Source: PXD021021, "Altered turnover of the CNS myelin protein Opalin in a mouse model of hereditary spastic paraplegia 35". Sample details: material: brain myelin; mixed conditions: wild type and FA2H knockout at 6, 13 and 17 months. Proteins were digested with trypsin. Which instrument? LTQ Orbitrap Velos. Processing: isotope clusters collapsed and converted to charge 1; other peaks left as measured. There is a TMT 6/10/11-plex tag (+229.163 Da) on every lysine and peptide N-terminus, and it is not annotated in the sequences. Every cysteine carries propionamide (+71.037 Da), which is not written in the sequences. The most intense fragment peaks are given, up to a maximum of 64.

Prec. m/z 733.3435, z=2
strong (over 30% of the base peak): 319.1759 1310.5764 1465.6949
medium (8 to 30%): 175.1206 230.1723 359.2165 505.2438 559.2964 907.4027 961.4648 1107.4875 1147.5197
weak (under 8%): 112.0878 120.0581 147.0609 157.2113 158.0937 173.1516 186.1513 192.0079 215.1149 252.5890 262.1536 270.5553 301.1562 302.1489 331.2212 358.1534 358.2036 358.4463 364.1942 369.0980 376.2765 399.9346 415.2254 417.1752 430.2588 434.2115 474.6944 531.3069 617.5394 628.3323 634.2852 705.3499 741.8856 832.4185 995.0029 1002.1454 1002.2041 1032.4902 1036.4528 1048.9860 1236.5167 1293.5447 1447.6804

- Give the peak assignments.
  175.12: y1, 319.18: y3, 434.21: y4, 505.24: y5, 634.29: y6, 907.40: y8, 1036.45: y9, 1107.49: y10, 359.22: b1, 430.26: b2, 559.30: b3, 832.42: b5, 961.46: b6, 1032.49: b7, 1147.52: b8, 158.09: y1-NH3, 215.11: y2-NH3, 302.15: y3-NH3, 417.18: y4-NH3, 331.22: a1, 531.31: a3, 1465.69: parent, 112.09: immonium R-NH3, 230.17: whole tag

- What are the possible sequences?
  1. EAECVEADSGR	0.99

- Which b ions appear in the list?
  b1, b2, b3, b5, b6, b7 and b8.

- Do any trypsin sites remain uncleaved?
  Missed sites: 0.

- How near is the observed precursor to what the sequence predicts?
  Error in ppm: +0.5 (calculated m/z 733.3432).

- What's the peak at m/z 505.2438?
  mz=505.2438; ion=y5; description=the last 5 residues (ADSGR), charge 1+